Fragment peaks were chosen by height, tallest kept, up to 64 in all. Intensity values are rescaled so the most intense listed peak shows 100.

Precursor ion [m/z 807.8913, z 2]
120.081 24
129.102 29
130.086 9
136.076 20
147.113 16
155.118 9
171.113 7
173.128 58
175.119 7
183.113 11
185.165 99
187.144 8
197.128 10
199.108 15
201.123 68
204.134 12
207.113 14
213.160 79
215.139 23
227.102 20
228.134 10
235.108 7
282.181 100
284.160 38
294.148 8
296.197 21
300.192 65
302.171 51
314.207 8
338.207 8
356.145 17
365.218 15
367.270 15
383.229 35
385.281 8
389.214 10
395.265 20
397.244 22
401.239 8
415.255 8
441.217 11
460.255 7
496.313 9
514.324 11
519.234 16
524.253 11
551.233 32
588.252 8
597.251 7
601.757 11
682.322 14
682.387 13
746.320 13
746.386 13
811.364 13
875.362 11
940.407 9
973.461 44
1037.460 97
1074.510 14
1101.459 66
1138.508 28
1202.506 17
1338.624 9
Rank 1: VLSITPEESAM[Oxidation]FM[Oxidation]K
Posterior probability: 0.99
Modifications: oxidation on M11 and oxidation on M13 | Chemical formula: C70H115N15O24S2 | Theoretical neutral mass: 1613.7681 Da | Precursor mass error: -0.0 ppm | Bond coverage: 10 of 13 | Protein match: Immunogenic protein (VSAL_I1229, B6EJP9) | Species: Aliivibrio salmonicida | Neutral mass: 1613.768 Da | Order not fixed by the main ion series: V1-L2, P6-E7, S9-A10
Identified fragments: 147.11 (y1), 294.15 (y2), 441.22 (y3), 588.25 (y4), 746.32 (y6), 875.36 (y7), 1101.46 (y9), 551.23 (y9^2), 1202.51 (y10), 601.76 (y10^2), 213.16 (b2), 300.19 (b3), 514.32 (b5), 129.10 (y1-H2O), 130.09 (y1-NH3), 524.25 (y4-CH4SO), 682.32 (y6-CH4SO), 811.36 (y7-CH4SO), 940.41 (y8-CH4SO), 1037.46 (y9-CH4SO), 519.23 (y9-CH4SO^2), 1138.51 (y10-CH4SO), 1338.62 (y12-CH4SO), 282.18 (b3-H2O), 395.27 (b4-H2O), 496.31 (b5-H2O), 185.17 (a2), 171.11 (internal TP-CO), 173.13 (internal LS-CO), 183.11 (internal LS-H2O), 187.14 (internal IT-CO), 197.13 (internal IT-H2O), 199.11 (internal TP), 201.12 (internal LS), 215.14 (internal IT), 227.10 (internal PE), 284.16 (internal SIT-H2O), 296.20 (internal LSI-H2O), 302.17 (internal SIT), 314.21 (internal LSI), 356.15 (internal PEE), 415.26 (internal LSIT), 120.08 (imm. F)

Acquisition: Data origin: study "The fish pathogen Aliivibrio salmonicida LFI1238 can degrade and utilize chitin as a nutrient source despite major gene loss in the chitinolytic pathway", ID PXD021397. Species sampled: Aliivibrio salmonicida LFI1238. Experimental condition: strain: LFI1238; medium: minimal medium with 1% beta-chitin as sole carbon source; time: mid-exponential phase. The peptides result from digestion with trypsin. Run on Q Exactive, fragmented with HCD.